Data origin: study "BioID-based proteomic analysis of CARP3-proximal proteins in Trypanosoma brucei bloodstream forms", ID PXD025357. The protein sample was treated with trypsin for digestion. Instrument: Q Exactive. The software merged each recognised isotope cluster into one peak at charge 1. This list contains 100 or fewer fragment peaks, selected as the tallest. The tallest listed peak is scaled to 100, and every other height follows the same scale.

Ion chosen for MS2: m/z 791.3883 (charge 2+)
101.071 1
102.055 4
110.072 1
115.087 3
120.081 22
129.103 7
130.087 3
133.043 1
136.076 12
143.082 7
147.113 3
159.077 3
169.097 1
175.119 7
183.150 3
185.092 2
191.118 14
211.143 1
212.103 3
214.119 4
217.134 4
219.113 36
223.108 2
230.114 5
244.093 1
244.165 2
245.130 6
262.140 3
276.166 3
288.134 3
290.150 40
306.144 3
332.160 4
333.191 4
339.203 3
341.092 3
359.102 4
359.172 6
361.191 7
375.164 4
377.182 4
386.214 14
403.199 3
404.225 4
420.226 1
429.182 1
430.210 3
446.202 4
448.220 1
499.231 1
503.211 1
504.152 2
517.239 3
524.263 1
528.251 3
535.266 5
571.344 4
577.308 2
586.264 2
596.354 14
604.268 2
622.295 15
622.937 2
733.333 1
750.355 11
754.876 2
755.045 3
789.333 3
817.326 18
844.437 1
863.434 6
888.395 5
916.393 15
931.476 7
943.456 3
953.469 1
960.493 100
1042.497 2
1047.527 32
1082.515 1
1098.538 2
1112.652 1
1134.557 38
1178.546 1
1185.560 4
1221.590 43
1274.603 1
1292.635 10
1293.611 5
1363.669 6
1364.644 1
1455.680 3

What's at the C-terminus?
R, that is, arginine.

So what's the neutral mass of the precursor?
1580.762 Da. Working: subtract the proton mass 1.00728 from the m/z, then multiply by 2.

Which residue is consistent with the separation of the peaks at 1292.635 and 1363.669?
The observed gap, 71.034, agrees with the residue mass of alanine (A), 71.037.

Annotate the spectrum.
* 175.119 = y1 +R
* 276.166 = y2 +T
* 404.225 = y3 +Q
* 535.266 = y4 +M
* 750.355 = y6 +QS
* 863.434 = y7 +L
* 524.263 = y9++ +SP
* 1134.557 = y10 +S
* 1221.590 = y11 +S
* 1292.635 = y12 +A
* 1363.669 = y13 +A
* 219.113 = b2 +FA
* 290.150 = b3 +A
* 361.191 = b4 +A
* 448.220 = b5 +S
* 960.493 = b10
* 1047.527 = b11 +S
* 1178.546 = b12 +M
* 386.214 = y3-H2O
* 733.333 = y6-NH3
* 1274.603 = y12-H2O
* 430.210 = b5-H2O
* 517.239 = b6-H2O
* 604.268 = b7-H2O
* 943.456 = b10-NH3
* 191.118 = a2
* 333.191 = a4
* 420.226 = a5
* 115.087 = int. AA-CO
* 143.082 = int. AA
* 159.077 = int. AS
* 183.150 = int. PL-CO
* 185.092 = int. SP
* 211.143 = int. PL
* 212.103 = int. QT-H2O
* 214.119 = int. AAA
* 230.114 = int. QT
* 339.203 = int. PLQ
* 101.071 = Q immonium
* 120.081 = F immonium

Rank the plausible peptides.
- FAAASSSPLQSMQTR [very strong]